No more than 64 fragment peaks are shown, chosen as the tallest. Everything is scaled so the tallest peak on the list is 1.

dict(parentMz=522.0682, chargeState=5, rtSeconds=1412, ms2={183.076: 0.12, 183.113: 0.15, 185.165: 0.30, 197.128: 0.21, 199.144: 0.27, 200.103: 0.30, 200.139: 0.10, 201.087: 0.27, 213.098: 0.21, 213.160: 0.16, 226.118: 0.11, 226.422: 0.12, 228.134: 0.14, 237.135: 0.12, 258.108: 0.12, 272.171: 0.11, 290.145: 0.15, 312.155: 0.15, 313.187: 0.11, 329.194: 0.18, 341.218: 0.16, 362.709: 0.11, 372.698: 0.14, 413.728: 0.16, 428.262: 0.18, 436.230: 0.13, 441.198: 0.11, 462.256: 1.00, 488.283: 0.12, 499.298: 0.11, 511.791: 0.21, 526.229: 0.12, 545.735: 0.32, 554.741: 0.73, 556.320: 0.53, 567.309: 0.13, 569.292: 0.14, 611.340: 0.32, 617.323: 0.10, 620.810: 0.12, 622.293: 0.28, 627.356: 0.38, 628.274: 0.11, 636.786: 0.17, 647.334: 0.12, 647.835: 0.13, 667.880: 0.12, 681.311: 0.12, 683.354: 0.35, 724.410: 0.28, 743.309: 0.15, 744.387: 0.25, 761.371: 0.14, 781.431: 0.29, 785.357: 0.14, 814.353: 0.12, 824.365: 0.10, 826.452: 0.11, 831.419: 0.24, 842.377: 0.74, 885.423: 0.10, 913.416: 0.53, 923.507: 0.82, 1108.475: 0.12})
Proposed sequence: KPVDEYKDC(+57.02)HLAQVPSH(+57.02)TVVAR
Match confidence: unlikely
Neutral mass: 2605.305 Da
Peak assignments:
internal PVD	312.155
internal LAQ	313.187
y7^2+	413.728
internal PVDE	441.198
y8^2+	462.256
y9^2+	511.791
y10-NH3^2+	567.309
b5	569.292
y11^2+	611.340
b10-NH3^2+	628.274
b10^2+	636.786
y12^2+	667.880
y19^3+	761.371
y7	826.452
y8	923.507

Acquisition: In terms of species, the sample is from Homo sapiens. enzyme=trypsin. Fragmented by HCD.